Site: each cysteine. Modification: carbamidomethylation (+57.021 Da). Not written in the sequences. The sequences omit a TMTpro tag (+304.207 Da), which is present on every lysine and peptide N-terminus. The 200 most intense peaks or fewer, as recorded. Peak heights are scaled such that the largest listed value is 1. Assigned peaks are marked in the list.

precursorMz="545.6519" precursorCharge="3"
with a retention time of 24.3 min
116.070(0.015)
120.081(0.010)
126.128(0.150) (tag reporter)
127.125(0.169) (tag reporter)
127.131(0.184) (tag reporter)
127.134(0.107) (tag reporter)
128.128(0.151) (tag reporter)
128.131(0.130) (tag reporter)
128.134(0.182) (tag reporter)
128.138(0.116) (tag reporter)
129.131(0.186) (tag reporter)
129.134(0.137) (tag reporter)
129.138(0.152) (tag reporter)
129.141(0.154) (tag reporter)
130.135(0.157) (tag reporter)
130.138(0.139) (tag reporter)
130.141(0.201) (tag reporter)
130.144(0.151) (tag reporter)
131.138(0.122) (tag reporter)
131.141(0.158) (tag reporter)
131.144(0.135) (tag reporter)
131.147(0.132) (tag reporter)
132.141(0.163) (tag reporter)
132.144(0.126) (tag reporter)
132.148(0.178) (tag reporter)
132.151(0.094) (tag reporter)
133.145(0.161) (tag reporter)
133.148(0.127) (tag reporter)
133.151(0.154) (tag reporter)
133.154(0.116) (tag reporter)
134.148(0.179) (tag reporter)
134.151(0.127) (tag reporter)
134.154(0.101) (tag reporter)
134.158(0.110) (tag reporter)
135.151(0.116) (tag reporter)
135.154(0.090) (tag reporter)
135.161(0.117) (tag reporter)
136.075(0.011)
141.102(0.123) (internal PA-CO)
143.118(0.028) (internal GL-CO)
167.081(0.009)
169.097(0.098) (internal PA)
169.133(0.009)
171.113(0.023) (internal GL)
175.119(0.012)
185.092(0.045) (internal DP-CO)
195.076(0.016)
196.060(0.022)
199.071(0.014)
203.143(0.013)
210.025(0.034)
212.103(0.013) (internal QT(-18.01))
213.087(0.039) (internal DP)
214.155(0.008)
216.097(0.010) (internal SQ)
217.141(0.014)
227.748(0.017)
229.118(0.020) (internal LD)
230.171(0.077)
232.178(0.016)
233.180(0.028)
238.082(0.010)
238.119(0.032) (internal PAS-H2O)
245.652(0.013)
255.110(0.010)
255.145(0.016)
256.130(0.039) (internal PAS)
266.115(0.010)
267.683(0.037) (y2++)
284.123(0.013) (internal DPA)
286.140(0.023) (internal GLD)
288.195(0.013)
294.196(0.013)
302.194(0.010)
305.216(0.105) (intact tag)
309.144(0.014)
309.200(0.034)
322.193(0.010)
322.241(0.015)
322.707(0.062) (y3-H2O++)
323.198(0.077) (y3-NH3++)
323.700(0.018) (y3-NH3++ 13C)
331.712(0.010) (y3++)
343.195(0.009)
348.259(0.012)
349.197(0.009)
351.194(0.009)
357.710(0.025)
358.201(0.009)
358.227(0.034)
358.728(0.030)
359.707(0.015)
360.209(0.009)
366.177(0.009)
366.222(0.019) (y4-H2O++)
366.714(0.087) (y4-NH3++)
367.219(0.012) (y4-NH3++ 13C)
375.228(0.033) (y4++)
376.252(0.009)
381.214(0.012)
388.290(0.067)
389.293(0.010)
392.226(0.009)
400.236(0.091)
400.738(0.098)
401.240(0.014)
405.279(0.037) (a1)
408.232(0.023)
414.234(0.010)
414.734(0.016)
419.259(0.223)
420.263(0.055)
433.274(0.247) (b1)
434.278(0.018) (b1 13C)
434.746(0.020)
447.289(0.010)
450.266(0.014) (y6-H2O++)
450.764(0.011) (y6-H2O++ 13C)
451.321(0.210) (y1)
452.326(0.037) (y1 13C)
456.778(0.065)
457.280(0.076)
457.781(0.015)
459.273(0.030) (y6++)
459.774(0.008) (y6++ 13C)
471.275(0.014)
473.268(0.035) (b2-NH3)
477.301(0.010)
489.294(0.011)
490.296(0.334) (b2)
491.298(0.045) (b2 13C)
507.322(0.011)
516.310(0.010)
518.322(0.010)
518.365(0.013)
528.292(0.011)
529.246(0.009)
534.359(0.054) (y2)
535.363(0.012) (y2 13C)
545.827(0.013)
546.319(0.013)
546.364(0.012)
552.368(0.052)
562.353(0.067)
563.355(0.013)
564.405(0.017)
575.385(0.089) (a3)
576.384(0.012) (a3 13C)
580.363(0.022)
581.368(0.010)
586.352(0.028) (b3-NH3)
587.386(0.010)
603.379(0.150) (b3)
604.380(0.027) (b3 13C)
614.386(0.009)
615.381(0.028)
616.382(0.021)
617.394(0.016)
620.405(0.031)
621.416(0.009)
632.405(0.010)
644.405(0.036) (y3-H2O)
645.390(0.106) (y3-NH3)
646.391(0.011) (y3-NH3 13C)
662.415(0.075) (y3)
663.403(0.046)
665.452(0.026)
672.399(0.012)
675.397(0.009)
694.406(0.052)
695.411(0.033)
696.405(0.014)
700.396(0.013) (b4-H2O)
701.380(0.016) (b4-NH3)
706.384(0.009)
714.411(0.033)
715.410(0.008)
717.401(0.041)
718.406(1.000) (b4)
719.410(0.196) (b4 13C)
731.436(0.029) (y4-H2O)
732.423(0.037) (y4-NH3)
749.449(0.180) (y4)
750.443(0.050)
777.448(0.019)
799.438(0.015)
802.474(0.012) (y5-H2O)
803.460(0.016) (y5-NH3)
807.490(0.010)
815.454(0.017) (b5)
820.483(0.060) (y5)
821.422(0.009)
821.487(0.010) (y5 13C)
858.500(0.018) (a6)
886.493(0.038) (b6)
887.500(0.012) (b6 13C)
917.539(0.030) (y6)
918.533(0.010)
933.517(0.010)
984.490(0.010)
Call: QGLDPASQT(-18.01)K
ID confidence: likely, 75%
Competing matches: QGLDPAS(-18.01)QTK (long shot, 10%)
Same sequence; the site is what is uncertain.
Protein match: Kinesin light chain 2 (KLC2, Q9H0B6) | Location: 481-490 | Taxon: Homo sapiens | Measured neutral mass: 1633.934 Da

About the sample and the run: Origin (species): Homo sapiens. Conditions of this sample: material: cells. For digestion, trypsin was used. Frag. method: HCD.